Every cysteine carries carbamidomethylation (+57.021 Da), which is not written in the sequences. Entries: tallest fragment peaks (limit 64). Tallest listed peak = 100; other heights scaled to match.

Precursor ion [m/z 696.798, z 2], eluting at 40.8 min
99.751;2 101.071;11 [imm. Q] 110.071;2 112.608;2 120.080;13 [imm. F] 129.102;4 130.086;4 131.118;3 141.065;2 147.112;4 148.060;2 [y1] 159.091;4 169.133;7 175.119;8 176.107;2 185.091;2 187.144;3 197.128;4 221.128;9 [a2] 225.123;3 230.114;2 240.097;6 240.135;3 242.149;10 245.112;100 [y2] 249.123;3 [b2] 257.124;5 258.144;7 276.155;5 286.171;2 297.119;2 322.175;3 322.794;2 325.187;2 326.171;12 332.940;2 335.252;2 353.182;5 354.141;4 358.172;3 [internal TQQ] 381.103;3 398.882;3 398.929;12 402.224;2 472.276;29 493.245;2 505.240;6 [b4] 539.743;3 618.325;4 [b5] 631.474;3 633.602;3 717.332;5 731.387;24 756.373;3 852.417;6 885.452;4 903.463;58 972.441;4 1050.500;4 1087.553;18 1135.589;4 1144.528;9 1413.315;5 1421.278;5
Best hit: FTQQLENDGDPE
Estimated probability: 90%
Mods: none
Bonds covered: 5 of 11
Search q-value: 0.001
Source protein: Gh regulated tbc protein-1, putative (A0A3Q0KBH2)
Taxon: Schistosoma mansoni
Order taken from the database: F1-T2, E6-D10

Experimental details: In terms of species, the sample is from Schistosoma mansoni. Experimental condition: material: esophageal fragment of adult worm; time: adult, 45 days after mouse infection. enzyme=trypsin. Note that the instrument was Q Exactive HF.